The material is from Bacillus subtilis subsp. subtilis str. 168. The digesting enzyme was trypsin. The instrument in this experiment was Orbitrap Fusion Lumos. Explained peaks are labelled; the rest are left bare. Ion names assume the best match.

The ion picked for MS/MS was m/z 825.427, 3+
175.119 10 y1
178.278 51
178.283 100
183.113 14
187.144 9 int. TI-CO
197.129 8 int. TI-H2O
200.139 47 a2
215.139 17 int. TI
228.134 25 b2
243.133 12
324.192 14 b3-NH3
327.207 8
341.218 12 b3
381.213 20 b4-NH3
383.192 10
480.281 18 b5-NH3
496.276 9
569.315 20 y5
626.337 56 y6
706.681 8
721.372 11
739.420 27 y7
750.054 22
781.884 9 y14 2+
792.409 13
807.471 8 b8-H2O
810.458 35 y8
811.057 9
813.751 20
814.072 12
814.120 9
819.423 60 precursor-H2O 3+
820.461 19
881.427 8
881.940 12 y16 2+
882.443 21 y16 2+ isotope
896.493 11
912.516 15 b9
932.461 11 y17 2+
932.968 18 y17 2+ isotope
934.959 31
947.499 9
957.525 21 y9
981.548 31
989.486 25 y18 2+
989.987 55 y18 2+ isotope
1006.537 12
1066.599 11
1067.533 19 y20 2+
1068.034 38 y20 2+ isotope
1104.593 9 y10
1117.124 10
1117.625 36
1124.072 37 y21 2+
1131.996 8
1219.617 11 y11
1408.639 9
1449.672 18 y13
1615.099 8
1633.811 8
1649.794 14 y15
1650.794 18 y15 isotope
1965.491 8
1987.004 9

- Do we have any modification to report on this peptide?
  No, nothing to report.

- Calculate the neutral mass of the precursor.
  The neutral mass is 2473.259 Da, from (m/z − 1.00728) × 3.

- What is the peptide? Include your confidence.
  QVLGVNTISIDDDFFAIGGHSLR
Assignment confidence: 99%

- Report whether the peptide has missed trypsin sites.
  No missed cleavages.

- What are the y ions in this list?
  y1, y5, y6, y7, y8, y9, y10, y11, y13, y14, y15, y16, y17, y18, y20 and y21.

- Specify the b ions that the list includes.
  b2, b3 and b9.

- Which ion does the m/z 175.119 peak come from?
  The signal at m/z 175.119 corresponds to y1, namely the last residue (R), charge 1+.